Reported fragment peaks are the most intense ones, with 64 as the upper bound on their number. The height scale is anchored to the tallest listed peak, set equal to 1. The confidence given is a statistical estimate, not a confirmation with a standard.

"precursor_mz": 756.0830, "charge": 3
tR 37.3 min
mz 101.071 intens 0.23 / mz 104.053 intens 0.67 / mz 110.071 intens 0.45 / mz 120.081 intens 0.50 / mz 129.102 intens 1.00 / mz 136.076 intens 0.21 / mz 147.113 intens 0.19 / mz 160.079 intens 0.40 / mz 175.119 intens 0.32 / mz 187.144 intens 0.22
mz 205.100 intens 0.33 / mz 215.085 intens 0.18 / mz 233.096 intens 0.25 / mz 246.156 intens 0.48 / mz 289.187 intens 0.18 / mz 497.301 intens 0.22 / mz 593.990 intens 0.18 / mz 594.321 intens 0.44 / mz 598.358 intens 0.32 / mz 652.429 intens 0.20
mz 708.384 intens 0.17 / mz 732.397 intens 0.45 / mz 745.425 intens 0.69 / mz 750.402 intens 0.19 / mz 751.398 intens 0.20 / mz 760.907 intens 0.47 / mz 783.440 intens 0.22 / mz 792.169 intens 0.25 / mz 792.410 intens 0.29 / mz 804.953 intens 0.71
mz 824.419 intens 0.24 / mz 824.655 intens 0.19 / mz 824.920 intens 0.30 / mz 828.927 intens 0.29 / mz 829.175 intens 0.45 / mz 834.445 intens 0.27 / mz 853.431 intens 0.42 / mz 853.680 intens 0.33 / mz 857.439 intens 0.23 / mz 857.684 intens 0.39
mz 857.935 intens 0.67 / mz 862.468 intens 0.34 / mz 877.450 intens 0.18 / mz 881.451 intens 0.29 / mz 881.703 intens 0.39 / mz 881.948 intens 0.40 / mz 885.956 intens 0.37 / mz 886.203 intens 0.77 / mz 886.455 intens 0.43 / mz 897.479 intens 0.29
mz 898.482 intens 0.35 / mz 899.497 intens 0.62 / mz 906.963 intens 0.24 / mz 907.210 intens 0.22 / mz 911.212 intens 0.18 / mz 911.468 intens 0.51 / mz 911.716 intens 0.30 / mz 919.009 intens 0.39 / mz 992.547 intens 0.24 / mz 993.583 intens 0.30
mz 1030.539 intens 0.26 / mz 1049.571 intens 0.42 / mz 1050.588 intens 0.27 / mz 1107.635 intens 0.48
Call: APNFLDPVRGLLTCHIDTKR
Estimated confidence: probable
Mods: none
Monoisotopic mass: 2265.2052 Da
Intensity explained: 18%
Bond coverage: 7 of 19
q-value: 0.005
Taxon: Akkermansia muciniphila
Precursor neutral mass: 2265.227 Da
Order not shown by the fragments: P7-K19
Ion assignments: 110.07 (immonium H); 120.08 (immonium F); 175.12 (y1); 732.40 (y19 3+); 750.40 (precursor-NH3 3+); 804.95 (y14 2+); 862.47 (y15 2+); 919.01 (y16 2+); 992.55 (y17 2+); 1049.57 (y18 2+)
Further peaks fit a co-eluting peptide: KLDAAVFPGMQGGPLMHIIAAK/3 at m/z 755.75, with 147.11 (y1); 289.19 (y3); 598.36 (b6); 745.43 (b7); 899.50 (b9); 1030.54 (b10); 1107.64 (y11)

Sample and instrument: The sample was obtained from Akkermansia muciniphila ATCC BAA-835. The sample: strain: MucT (ATCC BAA-835); material: cells; medium: basal medium; treatment: vehicle control; time: 21 h. Protein digestion was performed with trypsin. Acquisition: HCD on Orbitrap Exploris 480.